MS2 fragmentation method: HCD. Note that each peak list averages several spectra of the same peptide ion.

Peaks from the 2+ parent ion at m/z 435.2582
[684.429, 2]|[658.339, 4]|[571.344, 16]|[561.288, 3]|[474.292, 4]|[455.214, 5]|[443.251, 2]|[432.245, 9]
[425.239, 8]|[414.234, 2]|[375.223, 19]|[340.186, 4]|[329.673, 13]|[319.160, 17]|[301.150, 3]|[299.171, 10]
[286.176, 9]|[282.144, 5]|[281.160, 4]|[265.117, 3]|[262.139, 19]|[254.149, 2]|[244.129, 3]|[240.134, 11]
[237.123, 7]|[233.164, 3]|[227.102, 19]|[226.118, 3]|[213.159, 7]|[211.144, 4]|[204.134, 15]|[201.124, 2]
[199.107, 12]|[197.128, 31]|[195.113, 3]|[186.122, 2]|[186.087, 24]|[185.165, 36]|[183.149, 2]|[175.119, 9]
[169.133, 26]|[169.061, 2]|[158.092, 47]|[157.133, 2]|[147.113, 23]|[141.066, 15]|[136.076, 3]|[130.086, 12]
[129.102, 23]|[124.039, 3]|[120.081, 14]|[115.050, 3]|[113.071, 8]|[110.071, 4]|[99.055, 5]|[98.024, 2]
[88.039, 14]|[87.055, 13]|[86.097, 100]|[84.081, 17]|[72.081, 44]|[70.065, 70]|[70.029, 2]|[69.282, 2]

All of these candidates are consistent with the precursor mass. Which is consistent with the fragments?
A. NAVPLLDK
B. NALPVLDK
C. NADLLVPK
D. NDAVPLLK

Choice B, NALPVLDK.

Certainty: firm
Ions assigned: 70.07 = imm(P) | 72.08 = imm(V) | 84.08 = imm(K-17) | 86.10 = imm(L/I) | 87.06 = a1 | 88.04 = imm(D) | 129.10 = y1-18 | 130.09 = y1-17 | 147.11 = y1 | 158.09 = a2 | 169.06 = b2-17 | 169.13 = int. PV-28 | 183.15 = int. LP-28 | 185.17 = int. VL-28 | 186.09 = b2 | 197.13 = int. PV | 211.14 = int. LP | 213.16 = int. VL | 244.13 = y2-18 | 262.14 = y2 | 281.16 = b3-18 | 282.14 = b3-17 | 286.18 = y5(2+) | 299.17 = b3 | 375.22 = y3 | 425.24 = int. PVLD | 474.29 = y4 | 571.34 = y5 | 684.43 = y6